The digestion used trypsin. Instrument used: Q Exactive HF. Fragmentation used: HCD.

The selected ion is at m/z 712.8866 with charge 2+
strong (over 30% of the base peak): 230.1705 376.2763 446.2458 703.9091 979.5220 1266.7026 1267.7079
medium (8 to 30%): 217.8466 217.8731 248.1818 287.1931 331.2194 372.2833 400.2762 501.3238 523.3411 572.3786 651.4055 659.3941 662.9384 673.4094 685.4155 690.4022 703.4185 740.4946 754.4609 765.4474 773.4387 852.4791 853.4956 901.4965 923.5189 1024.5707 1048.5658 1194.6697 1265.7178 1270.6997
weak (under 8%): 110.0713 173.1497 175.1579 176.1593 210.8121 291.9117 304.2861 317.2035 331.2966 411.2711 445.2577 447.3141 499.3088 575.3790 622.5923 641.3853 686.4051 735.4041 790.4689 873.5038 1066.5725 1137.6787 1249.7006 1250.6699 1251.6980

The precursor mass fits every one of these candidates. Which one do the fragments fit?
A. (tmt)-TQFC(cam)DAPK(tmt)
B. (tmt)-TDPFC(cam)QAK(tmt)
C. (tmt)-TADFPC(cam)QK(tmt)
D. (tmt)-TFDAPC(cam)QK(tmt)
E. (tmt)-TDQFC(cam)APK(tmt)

Option B, (tmt)-TDPFC(cam)QAK(tmt). Matched b and y fragment ions: 3 for A, 7 for B, 2 for C, 2 for D and 4 for E.

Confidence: firm
Annotation: 376.2763 is y1 +K(tmt), 447.3141 is y2 +A, 575.3790 is y3 +Q, 735.4041 is y4 +C(cam), 979.5220 is y6 +PF, 331.2194 is b1 +(tmt)-T, 446.2458 is b2 +D, 230.1705 is whole tag
Probable second peptide in the scan: (tmt)-GLTASNQFK(tmt) (2+, m/z 712.42): 400.2762 is b2, 501.3238 is b3, 651.4055 is y3, 659.3941 is b5, 765.4474 is y4, 773.4387 is b6, 852.4791 is y5, 901.4965 is b7, 923.5189 is y6, 1024.5707 is y7, 1048.5658 is b8